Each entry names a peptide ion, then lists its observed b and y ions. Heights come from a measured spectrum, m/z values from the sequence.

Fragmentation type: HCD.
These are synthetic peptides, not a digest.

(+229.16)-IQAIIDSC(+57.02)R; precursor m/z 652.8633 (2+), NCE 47
175.119	55	y_1
335.150	10	y_2
343.254	36	b_1
422.182	100	y_3
471.313	56	b_2
537.209	7	y_4
542.350	59	b_3
650.293	5	y_5
655.434	27	b_4
763.377	4	y_6
768.518	5	b_5
834.414	6	y_7
883.545	10	b_6
962.472	4	y_8

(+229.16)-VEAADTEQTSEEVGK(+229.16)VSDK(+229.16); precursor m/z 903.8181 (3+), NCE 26
329.239	29	b_1
376.276	100	y_1
458.281	29	b_2
529.318	21	b_3
546.345	29	y_6^2
578.335	29	y_3
595.879	14	y_7^2
600.355	14	b_4
660.400	14	y_8^2
677.403	21	y_4
715.382	50	b_5
768.438	14	y_10^2
816.430	14	b_6
818.962	7	y_11^2
882.991	14	y_12^2
945.473	29	b_7
998.036	29	y_14^2
1017.026	21	b_15^2
1055.549	7	y_15^2
1066.560	14	b_16^2
1073.531	14	b_8
1091.068	7	y_16^2
1091.682	21	y_6
1126.587	21	y_17^2
1167.589	43	b_18^2
1174.579	7	b_9
1190.751	7	y_7
1191.108	21	y_18^2
1319.793	7	y_8
1390.654	7	b_11
1519.696	7	b_12

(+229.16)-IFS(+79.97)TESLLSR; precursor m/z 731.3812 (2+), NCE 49
175.119	100	y_1
262.151	23	y_2
343.254	97	b_1
375.235	12	y_3
488.319	11	y_4
490.323	26	b_2
575.351	30	y_5
704.394	6	y_6
805.441	5	y_7